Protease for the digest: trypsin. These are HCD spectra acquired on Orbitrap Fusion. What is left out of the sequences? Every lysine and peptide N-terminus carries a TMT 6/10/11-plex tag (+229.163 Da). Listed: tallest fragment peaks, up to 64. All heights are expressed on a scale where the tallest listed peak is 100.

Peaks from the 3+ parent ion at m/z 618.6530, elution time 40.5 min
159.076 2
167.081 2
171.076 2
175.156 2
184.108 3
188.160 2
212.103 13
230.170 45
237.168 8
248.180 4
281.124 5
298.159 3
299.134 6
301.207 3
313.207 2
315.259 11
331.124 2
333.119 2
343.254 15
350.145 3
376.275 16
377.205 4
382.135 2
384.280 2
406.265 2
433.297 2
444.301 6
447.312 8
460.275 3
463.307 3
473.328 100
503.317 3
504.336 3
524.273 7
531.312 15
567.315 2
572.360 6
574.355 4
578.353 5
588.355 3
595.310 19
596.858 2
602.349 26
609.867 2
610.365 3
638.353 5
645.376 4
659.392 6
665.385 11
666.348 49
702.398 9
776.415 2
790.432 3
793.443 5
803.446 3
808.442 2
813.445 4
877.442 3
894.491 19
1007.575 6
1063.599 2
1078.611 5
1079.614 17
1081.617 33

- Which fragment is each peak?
  230.170  cleaved tag
237.168  y2²⁺
281.124  int. PNS-H2O
299.134  int. PNS
331.124  int. TGGD
376.275  y1
377.205  b1
460.275  b2-CH4SO
473.328  y2
524.273  b2
531.312  b3-CH4SO
567.315  a3
588.355  y3
595.310  b3
602.349  b4-CH4SO
638.353  a4
645.376  y4
666.348  b4
702.398  y5
803.446  y6
813.445  b6-CH4SO
877.442  b6

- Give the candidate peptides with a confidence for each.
  1. M(+15.99)FAAPNSSTGGDPK [99%]

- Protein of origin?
  2-oxoglutarate dehydrogenase, mitochondrial (Ogdh1, A8JNU6), residues 1013 to 1026.

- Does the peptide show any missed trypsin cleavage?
  None were missed.

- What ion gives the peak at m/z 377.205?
  m/z 377.205, ion b1, the first residue (M), charge 1+.